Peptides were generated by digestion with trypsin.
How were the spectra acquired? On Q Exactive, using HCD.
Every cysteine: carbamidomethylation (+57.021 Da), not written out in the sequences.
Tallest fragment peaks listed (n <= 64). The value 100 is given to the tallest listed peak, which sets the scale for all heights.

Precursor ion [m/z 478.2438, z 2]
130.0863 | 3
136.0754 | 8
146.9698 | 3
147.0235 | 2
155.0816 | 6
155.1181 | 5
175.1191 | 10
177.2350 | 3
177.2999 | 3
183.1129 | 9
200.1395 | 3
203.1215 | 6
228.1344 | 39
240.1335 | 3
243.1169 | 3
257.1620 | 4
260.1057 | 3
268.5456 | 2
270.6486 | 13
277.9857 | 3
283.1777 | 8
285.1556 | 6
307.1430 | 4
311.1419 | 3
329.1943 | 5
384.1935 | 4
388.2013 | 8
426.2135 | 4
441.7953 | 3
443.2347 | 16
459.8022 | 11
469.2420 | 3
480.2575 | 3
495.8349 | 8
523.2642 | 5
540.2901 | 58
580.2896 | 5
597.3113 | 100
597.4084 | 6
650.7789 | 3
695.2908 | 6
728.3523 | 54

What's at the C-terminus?
Arginine, symbol R.

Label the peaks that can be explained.
internal GP at 155.0816 | y1 at 175.1191 | a3 at 200.1395 | b3 at 228.1344 | y5(2+) at 270.6486 | y4-NH3 at 426.2135 | y4 at 443.2347 | precursor-H2O(2+) at 469.2420 | y5-NH3 at 523.2642 | y5 at 540.2901 | y6-NH3 at 580.2896 | y6 at 597.3113 | y7 at 728.3523

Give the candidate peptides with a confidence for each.
AGVMGPPGNR (99%)

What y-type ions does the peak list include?
y1, y4, y5, y6 and y7.

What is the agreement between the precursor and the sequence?
The deviation from the calculated m/z of 478.2425 is +2.6 ppm.

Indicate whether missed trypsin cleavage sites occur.
No, none.

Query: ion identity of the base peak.
The peak at m/z 597.3113 is assigned to y6, which represents the last 6 residues (GPPGNR), charge 1+.